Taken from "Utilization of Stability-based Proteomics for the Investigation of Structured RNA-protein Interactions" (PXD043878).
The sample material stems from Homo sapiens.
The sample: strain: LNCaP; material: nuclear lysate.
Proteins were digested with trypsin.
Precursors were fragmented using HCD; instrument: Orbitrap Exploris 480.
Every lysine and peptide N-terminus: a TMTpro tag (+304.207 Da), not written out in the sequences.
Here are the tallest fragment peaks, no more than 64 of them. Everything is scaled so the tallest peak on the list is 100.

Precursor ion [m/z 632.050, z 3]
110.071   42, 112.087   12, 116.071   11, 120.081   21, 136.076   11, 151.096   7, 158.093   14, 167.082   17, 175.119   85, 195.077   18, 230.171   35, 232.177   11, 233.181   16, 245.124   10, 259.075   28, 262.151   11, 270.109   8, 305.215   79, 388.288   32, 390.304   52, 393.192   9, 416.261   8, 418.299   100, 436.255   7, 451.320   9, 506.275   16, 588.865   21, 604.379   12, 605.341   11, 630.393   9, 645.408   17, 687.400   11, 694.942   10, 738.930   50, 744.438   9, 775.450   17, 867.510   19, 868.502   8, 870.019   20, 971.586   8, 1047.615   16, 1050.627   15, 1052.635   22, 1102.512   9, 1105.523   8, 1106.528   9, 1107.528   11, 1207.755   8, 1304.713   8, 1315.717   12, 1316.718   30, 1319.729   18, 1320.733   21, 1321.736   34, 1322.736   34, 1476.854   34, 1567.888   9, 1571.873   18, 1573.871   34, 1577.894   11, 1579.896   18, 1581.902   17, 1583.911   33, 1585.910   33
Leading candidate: LPGDKGLVLMSR (confident)
Share of listed intensity explained: 43% | Bonds covered: 9 of 11 | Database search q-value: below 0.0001 | Protein's organism: Homo sapiens | Precursor neutral mass: 1893.128 Da
Assignments:
- y1, 175.119
- y2, 262.151
- y3, 393.192
- y4, 506.275
- y5, 605.341
- y7, 775.450
- y8, 1207.755
- y8^2, 604.379
- y11, 1476.854
- y11^2, 738.930
- b1, 418.299
- b4, 687.400
- b6^2, 588.865
- b7^2, 645.408
- b8^2, 694.942
- y1-17, 158.093
- y2-17, 245.124
- a1, 390.304
- PGD internal, 270.109
- Imm-R-17, 112.087
- cleaved tag, 305.215